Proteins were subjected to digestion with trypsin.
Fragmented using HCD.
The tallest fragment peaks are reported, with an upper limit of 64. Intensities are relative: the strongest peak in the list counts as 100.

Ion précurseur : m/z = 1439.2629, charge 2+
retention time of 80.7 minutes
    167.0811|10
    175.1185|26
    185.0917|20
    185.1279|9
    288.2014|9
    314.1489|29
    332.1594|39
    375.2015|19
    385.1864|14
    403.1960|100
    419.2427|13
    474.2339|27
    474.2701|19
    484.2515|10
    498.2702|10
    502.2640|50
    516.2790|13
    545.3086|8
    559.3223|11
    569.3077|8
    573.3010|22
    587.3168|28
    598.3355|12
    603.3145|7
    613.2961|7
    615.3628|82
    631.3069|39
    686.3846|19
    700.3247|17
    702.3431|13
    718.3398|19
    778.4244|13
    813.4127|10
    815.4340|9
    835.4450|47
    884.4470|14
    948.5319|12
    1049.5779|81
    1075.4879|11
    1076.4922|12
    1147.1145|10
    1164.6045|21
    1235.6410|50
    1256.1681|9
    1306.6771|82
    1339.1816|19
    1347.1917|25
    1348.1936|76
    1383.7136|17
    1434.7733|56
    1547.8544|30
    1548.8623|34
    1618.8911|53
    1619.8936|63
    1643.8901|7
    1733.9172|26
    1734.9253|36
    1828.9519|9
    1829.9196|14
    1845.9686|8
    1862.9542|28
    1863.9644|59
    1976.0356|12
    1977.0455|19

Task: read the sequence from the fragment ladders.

The neutral mass is 2876.511 Da for the 2+ precursor at m/z 1439.2629.

y series, reading in from the C-terminus, initial value water plus a proton (19.018):
y1 175.1185: +156.1007 = R
y2 288.2014: +113.0829 = L/I
y3 419.2427: +131.0413 = M
y5 615.3628: +196.1201 = a gap, perhaps P + V
y6 778.4244: +163.0616 = Y
y7 835.4450: +57.0206 = G
y8 948.5319: +113.0869 = L/I
y9 1049.5779: +101.0460 = T
y10 1164.6045: +115.0266 = D
y11 1235.6410: +71.0365 = A
y12 1306.6771: +71.0361 = A
y13 1434.7733: +128.0962 = K
y14 1547.8544: +113.0811 = L/I
y15 1618.8911: +71.0367 = A
y16 1733.9172: +115.0261 = D
y17 1862.9542: +129.0370 = E
y18 1976.0356: +113.0814 = L/I
From the last y ion to the whole peptide (MH+): 901.48 = a gap, not read here

From the N-terminus, the b series, with one proton (1.007) as its origin:
b2 185.1279: +184.1206 = a gap, perhaps A + L/I
b? 516.2790: +331.1511 = a gap, not read here
b? 587.3168: +71.0378 = A
b? 686.3846: +99.0678 = V
b? 815.4340: +129.0494 = E

Between the cleavages of b 815.4340 and y 1976.0356, by the precursor mass: 87.06 = S

These singly charged ions give only part of the sequence: <gap 184.1206><gap 331.1511>AVESLEDALKAADTLGY<gap 196.1201>MLR. L = Leu or Ile.

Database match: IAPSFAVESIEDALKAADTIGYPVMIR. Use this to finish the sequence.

184.1206: IA, 184.121 by calculation
331.1511: PSF, 331.153 by calculation
196.1201: PV, 196.121 by calculation
Calculated mass 2876.499 Da; observed 2876.511 Da.

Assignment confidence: high, 99%
Peak labels:
m/z 403.1960: APSF internal
m/z 615.3628: y5
m/z 1306.6771: y12
m/z 1049.5779: y9
m/z 1619.8936: y15 M+1
m/z 1863.9644: y17 M+1
m/z 1434.7733: y13
m/z 1618.8911: y15
m/z 502.2640: PSFAV internal
m/z 1235.6410: y11
m/z 835.4450: y7
m/z 332.1594: PSF internal
m/z 631.3069: PSFAVE internal
m/z 1734.9253: y16 M+1
m/z 1548.8623: y14 M+1
m/z 1547.8544: y14
m/z 314.1489: PSF-H2O internal
m/z 587.3168: b6
m/z 1862.9542: y17
m/z 175.1185: y1
m/z 1733.9172: y16
m/z 1347.1917: y25^2+
m/z 1164.6045: y10
m/z 185.0917: PS internal
m/z 1977.0455: y18 M+1
m/z 686.3846: b7
m/z 884.4470: b9-H2O
m/z 778.4244: y6
m/z 419.2427: y3
m/z 516.2790: b5
m/z 598.3355: y5-NH3
m/z 948.5319: y8
m/z 1976.0356: y18
m/z 559.3223: a6
m/z 498.2702: b5-H2O
m/z 167.0811: PS-H2O internal
m/z 815.4340: b8
m/z 288.2014: y2
m/z 185.1279: b2
m/z 569.3077: b6-H2O